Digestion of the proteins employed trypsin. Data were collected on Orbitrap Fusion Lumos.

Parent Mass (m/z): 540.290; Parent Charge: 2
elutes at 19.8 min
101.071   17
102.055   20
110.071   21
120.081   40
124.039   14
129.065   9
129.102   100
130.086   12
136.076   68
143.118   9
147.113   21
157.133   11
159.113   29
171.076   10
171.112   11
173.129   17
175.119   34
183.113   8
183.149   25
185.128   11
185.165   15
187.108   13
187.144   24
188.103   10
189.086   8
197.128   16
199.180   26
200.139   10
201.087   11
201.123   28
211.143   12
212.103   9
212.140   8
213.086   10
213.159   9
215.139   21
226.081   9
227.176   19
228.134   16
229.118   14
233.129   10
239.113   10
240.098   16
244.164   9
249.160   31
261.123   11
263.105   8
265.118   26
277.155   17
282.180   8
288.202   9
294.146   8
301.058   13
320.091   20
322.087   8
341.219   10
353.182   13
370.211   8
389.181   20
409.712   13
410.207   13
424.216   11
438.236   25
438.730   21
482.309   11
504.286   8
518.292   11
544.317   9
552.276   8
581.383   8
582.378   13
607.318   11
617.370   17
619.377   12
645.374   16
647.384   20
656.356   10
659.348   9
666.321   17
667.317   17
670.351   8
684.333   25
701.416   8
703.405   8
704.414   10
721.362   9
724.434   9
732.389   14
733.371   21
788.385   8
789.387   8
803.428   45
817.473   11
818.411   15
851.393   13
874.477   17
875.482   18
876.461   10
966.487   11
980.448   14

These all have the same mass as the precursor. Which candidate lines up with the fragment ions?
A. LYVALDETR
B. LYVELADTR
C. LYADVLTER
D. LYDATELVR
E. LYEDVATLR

Candidate C: LYADVLTER.

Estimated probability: 99%
Peaks accounted for:
Imm-E 102.055
Imm-Y 136.076
y1 175.119
a2 249.160
b2 277.155
y4 518.292
y5 617.370
y6 732.389
y7 803.428
y8 966.487